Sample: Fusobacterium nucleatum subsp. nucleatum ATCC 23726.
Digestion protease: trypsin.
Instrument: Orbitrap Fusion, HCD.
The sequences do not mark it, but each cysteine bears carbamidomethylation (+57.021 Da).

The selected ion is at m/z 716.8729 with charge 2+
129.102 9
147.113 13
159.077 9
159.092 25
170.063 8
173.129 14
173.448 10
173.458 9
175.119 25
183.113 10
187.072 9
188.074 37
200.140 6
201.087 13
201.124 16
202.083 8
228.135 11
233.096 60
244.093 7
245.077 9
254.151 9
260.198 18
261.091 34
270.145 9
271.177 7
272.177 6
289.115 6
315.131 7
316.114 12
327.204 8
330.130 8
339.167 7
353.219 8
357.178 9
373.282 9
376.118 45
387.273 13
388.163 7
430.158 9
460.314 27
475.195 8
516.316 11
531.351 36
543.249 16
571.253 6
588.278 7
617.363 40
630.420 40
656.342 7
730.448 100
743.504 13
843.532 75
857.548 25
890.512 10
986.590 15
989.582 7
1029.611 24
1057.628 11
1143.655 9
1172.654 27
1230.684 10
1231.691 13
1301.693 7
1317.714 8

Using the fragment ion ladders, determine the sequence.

The precursor is at m/z 716.8729, its charge is 2+, and its neutral mass is 1431.731 Da.

y series, reading in from the C-terminus, initial value water plus a proton (19.018):
y1 147.113: +128.095 = K
y2 260.198: +113.085 = L/I
y3 373.282: +113.084 = L/I
y4 460.314: +87.032 = S
y5 531.351: +71.037 = A
y6 630.420: +99.069 = V
y7 743.504: +113.084 = L/I
y8 857.548: +114.044 = N
y9 986.590: +129.042 = E
y10 1057.628: +71.038 = A
y11 1172.654: +115.026 = D
y12 1301.693: +129.039 = E
Delta mass, final y ion to intact peptide (MH+): 131.05 = M

Start at 1.007 (a proton) and follow the b series from the N-terminus:
b2 261.091: +260.084 = a gap that could be E + M
b3 376.118: +115.027 = D

The matching sequence is MEDAENIVASLLK, which has a calculated mass of 1431.728 Da. Telling L from I takes more than these masses.

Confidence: 99%
Explained peaks: 129.102 (y1-H2O), 147.113 (y1), 233.096 (a2), 260.198 (y2), 261.091 (b2), 315.131 (AEN internal), 316.114 (EDA internal), 327.204 (NIV internal), 339.167 (ENI-H2O internal), 357.178 (ENI internal), 373.282 (y3), 376.118 (b3), 430.158 (DAEN internal), 460.314 (y4), 531.351 (y5), 630.420 (y6), 743.504 (y7), 857.548 (y8), 986.590 (y9), 1057.628 (y10), 1172.654 (y11), 1301.693 (y12)
Apparently also in the isolation window: LSSNWILTEVLR/2 at m/z 715.90, with 175.119 (y1), 201.124 (b2), 387.273 (y3), 516.316 (y4), 588.278 (b5), 617.363 (y5), 730.448 (y6), 843.532 (y7), 1029.611 (y8), 1143.655 (y9), 1230.684 (y10), 1317.714 (y11)